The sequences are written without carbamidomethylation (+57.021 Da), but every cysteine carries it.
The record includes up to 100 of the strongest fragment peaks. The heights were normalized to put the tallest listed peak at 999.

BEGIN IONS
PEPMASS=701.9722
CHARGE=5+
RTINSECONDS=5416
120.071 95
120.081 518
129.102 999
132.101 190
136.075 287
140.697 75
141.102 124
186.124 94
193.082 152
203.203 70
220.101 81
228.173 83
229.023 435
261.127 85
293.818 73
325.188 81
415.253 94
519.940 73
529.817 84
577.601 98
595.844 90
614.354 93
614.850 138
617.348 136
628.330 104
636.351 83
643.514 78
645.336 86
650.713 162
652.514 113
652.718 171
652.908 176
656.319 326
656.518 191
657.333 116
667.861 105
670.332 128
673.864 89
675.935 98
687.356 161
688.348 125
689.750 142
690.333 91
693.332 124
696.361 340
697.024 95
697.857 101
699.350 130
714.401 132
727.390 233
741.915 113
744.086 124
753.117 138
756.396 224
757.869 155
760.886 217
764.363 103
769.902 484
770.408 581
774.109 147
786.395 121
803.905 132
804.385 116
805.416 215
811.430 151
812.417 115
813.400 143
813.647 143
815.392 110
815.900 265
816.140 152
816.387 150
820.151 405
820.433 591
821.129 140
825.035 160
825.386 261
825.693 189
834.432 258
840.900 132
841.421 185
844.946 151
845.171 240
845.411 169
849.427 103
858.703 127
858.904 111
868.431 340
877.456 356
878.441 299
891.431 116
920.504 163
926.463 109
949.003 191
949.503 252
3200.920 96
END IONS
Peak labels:
120.08 → imm. F
136.08 → imm. Y
193.08 → y2
415.25 → int. ITIS
617.35 → y6
636.35 → y11 2+
687.36 → b12-H2O 2+
696.36 → b12 2+
714.40 → y7
760.89 → b13-H2O 2+
769.90 → b13 2+
770.41 → b13 2+ isotope
805.42 → b14 2+
811.43 → y15-H2O 2+
820.43 → y15 2+
868.43 → b16-H2O 2+
877.46 → b16 2+
920.50 → y17 2+
949.00 → y18 2+
949.50 → y18 2+ isotope
Proposed peptide: KLLEGEETRFSTFAGSITGPLYTHRPPITISS (prob. 0.90)
Mods: none
Matched intensity: 32%
Backbone bonds with an ion: 10 of 31
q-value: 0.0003

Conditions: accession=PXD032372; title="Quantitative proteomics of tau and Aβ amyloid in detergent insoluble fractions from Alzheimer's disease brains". This sample is of Homo sapiens origin. Sample details: material: frontal cortex; clinical group: Alzheimer's disease. Digestion was done with Lys-N. Fragment spectra were generated by HCD and measured on Orbitrap Eclipse.